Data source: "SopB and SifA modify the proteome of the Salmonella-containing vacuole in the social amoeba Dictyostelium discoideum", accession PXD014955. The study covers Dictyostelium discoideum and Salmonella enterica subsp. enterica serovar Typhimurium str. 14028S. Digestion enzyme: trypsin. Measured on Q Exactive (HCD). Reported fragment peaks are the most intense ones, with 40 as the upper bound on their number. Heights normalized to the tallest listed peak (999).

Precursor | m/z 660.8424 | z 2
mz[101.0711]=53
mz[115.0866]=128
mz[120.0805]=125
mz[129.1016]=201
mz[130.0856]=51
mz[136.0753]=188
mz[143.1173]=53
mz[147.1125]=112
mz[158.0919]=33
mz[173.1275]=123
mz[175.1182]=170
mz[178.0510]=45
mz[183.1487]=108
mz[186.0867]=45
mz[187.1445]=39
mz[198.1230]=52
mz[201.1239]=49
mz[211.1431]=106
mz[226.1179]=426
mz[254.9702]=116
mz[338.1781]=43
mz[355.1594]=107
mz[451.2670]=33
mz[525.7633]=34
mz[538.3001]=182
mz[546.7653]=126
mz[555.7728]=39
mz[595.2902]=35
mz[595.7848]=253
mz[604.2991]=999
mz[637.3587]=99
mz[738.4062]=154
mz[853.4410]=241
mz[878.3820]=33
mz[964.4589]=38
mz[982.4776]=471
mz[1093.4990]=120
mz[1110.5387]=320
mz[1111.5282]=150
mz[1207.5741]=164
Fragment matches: y1 at 175.1182, y2 at 338.1781, y3 at 451.2670, y4 at 538.3001, y5 at 637.3587, y6 at 738.4062, y7 at 853.4410, y8 at 982.4776, y9 at 1110.5387, y9++ at 555.7728, y10 at 1207.5741, y10++ at 604.2991, b2 at 211.1431, y1-NH3 at 158.0919, y8-H2O at 964.4589, y9-NH3 at 1093.4990, y9-H2O++ at 546.7653, y10-H2O++ at 595.2902, y10-NH3++ at 595.7848, a2 at 183.1487, internal TV-CO at 173.1275, internal PQ-CO at 198.1230, internal TV at 201.1239, internal PQ at 226.1179, internal PQE at 355.1594, imm Q at 101.0711, imm Y at 136.0753
Best match: IPQEDTVSLYR - 0.99
Intensity explained: 81%
Cleavages seen: 10 of 10
Source protein: Probable threonine--tRNA ligase 1, cytoplasmic (thrS1, Q54J66)
Species: Dictyostelium discoideum
Precursor neutral mass: 1319.670 Da